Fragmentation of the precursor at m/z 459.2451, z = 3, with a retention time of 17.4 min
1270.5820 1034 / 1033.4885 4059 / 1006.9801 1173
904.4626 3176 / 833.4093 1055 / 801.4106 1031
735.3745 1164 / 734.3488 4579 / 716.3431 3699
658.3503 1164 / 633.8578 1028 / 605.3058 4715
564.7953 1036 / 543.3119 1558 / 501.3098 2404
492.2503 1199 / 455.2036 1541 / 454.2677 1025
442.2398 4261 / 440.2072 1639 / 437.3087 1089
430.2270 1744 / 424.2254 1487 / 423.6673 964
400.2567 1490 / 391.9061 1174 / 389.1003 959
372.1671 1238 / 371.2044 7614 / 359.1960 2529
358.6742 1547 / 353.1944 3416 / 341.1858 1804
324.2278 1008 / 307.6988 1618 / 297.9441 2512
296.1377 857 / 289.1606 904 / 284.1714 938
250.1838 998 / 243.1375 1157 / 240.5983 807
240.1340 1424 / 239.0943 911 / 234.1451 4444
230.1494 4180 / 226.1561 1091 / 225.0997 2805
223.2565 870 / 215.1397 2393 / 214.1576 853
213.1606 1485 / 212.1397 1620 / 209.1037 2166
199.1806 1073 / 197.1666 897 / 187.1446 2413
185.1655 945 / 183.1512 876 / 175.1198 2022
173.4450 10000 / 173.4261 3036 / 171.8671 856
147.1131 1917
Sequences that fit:
1. ITKEAVEYAHSK (confidence 0.99)
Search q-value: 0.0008
Protein: Fructose-1,6-bisphosphate aldolase (fba, Q188J1)
Residues: 116-127
Taxon: Clostridioides difficile
Measured neutral mass: 1374.713 Da
Annotation: y(1) (147.1131), y(2) (234.1451), y(3) (371.2044), y(4) (442.2398), y(5) (605.3058), y(6) (734.3488), y(7) (833.4093), y(8) (904.4626), y(9) (1033.4885), b(2) (215.1397), b(5) (543.3119), y(3)-H2O (353.1944), y(6)-H2O (716.3431), y(6)-H2O++ (358.6742), b(4)-H2O (454.2677), a(2) (187.1446), internal-AH (209.1037), internal-TK-H2O (212.1397), internal-HS (225.0997), internal-TK (230.1494), internal-AHS (296.1377), internal-TKE (359.1960), internal-YAH (372.1671), internal-TKEA (430.2270)

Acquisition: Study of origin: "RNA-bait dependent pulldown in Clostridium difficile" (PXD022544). The biological source of the sample is Clostridioides difficile 630. Digest: trypsin. The peptide ions were fragmented by HCD; the mass spectrometer was Orbitrap Fusion.